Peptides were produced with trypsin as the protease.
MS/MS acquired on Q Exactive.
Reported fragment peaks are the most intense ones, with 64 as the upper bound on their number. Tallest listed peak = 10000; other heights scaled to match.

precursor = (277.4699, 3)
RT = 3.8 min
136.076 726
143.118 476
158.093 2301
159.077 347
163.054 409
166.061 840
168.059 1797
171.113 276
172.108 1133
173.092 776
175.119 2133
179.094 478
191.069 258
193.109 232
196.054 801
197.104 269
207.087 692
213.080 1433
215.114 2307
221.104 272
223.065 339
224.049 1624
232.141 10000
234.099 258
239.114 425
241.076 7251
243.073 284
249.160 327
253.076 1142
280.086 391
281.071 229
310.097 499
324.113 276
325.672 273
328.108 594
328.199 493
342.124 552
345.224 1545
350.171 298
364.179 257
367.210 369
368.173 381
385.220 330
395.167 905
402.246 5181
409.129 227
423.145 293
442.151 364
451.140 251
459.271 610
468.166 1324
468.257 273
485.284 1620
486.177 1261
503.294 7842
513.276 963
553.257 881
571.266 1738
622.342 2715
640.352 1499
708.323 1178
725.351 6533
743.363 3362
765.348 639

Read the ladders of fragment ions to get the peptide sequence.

In neutral form, the 3+ precursor at m/z 277.4699 has a mass of 829.388 Da.

The y-ion series, read from the C-terminus, with a start of 19.018 (water plus a proton):
y1 175.119: +156.101 = R
y2 232.141: +57.022 = G
y3 345.224: +113.083 = L/I
y4 402.246: +57.022 = G
y5 503.294: +101.048 = T
y6 640.352: +137.058 = H
y7 743.363: +103.011 = C
The whole peptide (MH+) lies 87.03 above the last y ion, matching S

b ions read from the N-terminal end; the starting point is a proton (1.007):
b ion 328.108: +327.101 = a gap of unknown composition
b ion 486.177: +158.069 = possibly A + S, or G + T (order not shown)
Delta (MH+ - H2O - last b): 326.21 = a gap of unknown composition

matched_peptide = SCHTGLGR; calculated_mass = 829.386 Da. The steps do not tell L from I, so the letters chosen there are not shown by the ladders.

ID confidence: confident
Marked peaks: 175.119 y1, 232.141 y2, 345.224 y3, 402.246 y4, 503.294 y5, 640.352 y6, 743.363 y7, 328.108 b3, 486.177 b5, 158.093 y1-17, 215.114 y2-17, 328.199 y3-17, 385.220 y4-17, 485.284 y5-18, 622.342 y6-18, 725.351 y7-18, 310.097 b3-18, 468.166 b5-18, 163.054 a2, 143.118 int GL-28, 159.077 int TG, 171.113 int GL, 213.080 int CH-28, 221.104 int HT-18, 239.114 int HT, 241.076 int CH, 324.113 int CHT-18, 342.124 int CHT